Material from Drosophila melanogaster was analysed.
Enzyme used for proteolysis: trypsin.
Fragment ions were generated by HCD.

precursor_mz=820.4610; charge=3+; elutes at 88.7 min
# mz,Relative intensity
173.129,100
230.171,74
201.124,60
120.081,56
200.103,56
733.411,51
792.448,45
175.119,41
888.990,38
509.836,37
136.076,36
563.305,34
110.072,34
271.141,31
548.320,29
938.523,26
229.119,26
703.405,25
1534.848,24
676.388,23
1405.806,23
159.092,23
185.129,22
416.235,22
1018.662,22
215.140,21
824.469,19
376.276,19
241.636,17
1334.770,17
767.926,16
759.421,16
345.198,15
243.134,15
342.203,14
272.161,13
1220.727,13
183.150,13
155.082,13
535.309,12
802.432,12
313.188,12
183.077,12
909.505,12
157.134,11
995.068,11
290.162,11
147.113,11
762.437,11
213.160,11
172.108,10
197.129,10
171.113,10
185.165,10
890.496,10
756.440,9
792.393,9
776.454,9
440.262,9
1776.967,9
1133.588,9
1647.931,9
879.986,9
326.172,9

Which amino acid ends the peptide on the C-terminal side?
R, that is, arginine.

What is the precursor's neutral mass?
Neutral mass: 2458.361 Da; formula: (m/z − 1.00728) × 3.

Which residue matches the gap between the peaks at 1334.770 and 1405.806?
The two peaks differ by 71.036; this matches alanine (A), residue mass 71.037.

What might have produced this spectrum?
SIAQALVELEANSDLK[TMT6plex]PYLR - 99%

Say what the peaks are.
y1 at 175.119; y4 at 548.320; y6 at 1018.662; y6++ at 509.836; y8 at 1220.727; y9 at 1334.770; y10 at 1405.806; y10++ at 703.405; y11 at 1534.848; y11++ at 767.926; y12 at 1647.931; y12++ at 824.469; y13 at 1776.967; y13++ at 888.990; y14++ at 938.523; y15++ at 995.068; b2 at 201.124; b3 at 272.161; y11-NH3++ at 759.421; y13-H2O++ at 879.986; a2 at 173.129; IA-CO internal at 157.134; AQ-CO internal at 172.108; IA internal at 185.129; LV-CO internal at 185.165; AQ internal at 200.103; LV internal at 213.160; EL-CO internal at 215.140; VE internal at 229.119; EL internal at 243.134; AQA internal at 271.141; IAQ internal at 313.188; LVE internal at 342.203; imm(Y) at 136.076; intact tag at 230.171

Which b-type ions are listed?
b2 and b3.

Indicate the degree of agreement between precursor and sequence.
The error is -0.9 ppm, given a calculated m/z of 820.4618.